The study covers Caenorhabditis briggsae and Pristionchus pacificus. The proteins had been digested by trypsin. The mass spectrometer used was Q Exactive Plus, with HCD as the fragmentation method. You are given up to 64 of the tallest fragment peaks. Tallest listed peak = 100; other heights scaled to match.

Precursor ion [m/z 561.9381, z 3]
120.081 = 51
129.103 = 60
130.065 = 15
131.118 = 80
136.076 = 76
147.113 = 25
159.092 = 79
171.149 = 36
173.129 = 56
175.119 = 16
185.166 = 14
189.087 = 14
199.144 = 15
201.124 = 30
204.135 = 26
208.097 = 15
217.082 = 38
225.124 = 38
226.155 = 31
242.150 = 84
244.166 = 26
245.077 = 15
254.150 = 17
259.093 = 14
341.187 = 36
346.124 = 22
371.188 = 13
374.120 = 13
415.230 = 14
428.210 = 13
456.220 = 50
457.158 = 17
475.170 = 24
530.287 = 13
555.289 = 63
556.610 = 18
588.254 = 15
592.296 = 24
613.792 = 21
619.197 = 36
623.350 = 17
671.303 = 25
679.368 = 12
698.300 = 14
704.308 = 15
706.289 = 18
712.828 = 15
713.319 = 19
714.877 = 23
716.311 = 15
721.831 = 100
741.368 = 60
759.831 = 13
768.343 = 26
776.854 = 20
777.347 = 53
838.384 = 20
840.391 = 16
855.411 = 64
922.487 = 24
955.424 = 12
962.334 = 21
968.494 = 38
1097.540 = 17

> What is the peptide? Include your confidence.
LQTDEELNWVDHGK
Probability correct: 99%

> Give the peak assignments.
* 129.103 = y1-H2O
* 147.113 = y1
* 159.092 = imm. W
* 189.087 = internal TD-CO
* 204.135 = y2
* 217.082 = internal TD
* 225.124 = b2-NH3
* 242.150 = b2
* 245.077 = internal DE
* 259.093 = internal EE
* 346.124 = internal TDE
* 371.188 = y6++
* 374.120 = internal DEE
* 428.210 = y7++
* 456.220 = y4
* 475.170 = internal TDEE
* 555.289 = y5
* 613.792 = y10++
* 671.303 = y11++
* 698.300 = b6-H2O
* 712.828 = y12-H2O++
* 713.319 = y12-NH3++
* 716.311 = b6
* 721.831 = y12++
* 741.368 = y6
* 776.854 = y13-H2O++
* 777.347 = y13-NH3++
* 838.384 = y7-NH3
* 855.411 = y7
* 968.494 = y8
* 1097.540 = y9

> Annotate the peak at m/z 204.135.
What appears at m/z 204.135 is y2, namely the last 2 residues (GK), charge 1+.

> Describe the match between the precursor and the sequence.
theoretical_mz=561.9373; error=+1.5 ppm.